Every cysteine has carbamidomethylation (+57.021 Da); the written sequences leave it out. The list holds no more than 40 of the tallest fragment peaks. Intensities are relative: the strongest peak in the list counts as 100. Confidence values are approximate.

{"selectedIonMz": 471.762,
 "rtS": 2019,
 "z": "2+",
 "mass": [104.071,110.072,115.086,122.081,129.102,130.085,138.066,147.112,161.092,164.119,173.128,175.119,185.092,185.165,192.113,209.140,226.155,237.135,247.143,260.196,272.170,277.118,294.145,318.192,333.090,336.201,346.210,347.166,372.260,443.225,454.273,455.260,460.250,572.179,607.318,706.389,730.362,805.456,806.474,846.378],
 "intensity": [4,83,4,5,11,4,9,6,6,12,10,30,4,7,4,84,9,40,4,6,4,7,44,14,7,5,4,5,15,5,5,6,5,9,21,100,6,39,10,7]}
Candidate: HVVFIGDR
Posterior probability: 99%
PTMs: none
Formula: C43H67N13O11
Intensity explained: 66%
Measured neutral mass: 941.509 Da
Fragment matches: 110.072 -> imm. H, 175.119 -> y1, 209.140 -> a2, 237.135 -> b2, 247.143 -> int. VF, 318.192 -> b3-H2O, 336.201 -> b3, 346.210 -> int. VVF, 347.166 -> y3, 443.225 -> y4-NH3, 460.250 -> y4, 607.318 -> y5, 706.389 -> y6, 805.456 -> y7

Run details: The proteins had been digested by trypsin. Spectra were acquired by HCD fragmentation; the instrument was Q Exactive.